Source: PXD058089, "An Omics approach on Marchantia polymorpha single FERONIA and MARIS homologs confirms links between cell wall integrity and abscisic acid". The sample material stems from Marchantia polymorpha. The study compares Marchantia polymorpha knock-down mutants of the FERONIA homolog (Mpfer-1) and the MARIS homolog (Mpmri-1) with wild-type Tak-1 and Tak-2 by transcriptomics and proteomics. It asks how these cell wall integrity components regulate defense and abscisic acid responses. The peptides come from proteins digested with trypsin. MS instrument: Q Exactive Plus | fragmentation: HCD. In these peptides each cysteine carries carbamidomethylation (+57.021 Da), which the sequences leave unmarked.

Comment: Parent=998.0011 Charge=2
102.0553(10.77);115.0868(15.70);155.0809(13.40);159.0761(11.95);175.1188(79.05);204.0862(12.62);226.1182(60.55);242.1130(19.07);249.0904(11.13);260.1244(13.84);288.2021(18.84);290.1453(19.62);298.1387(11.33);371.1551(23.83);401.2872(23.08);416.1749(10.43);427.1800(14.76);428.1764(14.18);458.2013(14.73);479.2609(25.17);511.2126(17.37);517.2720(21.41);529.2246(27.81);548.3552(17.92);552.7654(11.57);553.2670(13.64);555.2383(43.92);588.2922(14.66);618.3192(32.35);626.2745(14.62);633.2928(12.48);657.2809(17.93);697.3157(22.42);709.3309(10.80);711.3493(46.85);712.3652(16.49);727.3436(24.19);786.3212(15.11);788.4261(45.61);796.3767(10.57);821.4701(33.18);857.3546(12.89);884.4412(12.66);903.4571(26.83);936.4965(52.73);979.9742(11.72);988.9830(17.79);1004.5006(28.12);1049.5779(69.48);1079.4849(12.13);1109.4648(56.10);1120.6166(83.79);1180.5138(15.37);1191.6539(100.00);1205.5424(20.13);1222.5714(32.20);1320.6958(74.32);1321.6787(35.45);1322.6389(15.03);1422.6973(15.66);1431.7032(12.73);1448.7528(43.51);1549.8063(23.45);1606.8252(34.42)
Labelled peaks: y1 +R 175.1188; y2 +L 288.2021; y3 +L 401.2872; y4 +F 548.3552; y6 +CL 821.4701; y7 +D 936.4965; y8 +L 1049.5779; y9 +A 1120.6166; y10 +A 1191.6539; y11 +E 1320.6958; y12 +Q 1448.7528; y13 +T 1549.8063; y14 +G 1606.8252; b2 +TG 159.0761; b3 +T 260.1244; b3-H2O 242.1130; b4-H2O 371.1551; b5-H2O 428.1764; b6-H2O 529.2246; b7-H2O 657.2809; b8-H2O 786.3212; b9-H2O 857.3546; prec-H2O²⁺ 988.9830; int(EGTQ) 416.1749; E immonium 102.0553
Interpretation: TGTEGTQEAALDCLFLLR, 99%
PTMs: only the fixed ones
Formula: C85H139N23O30S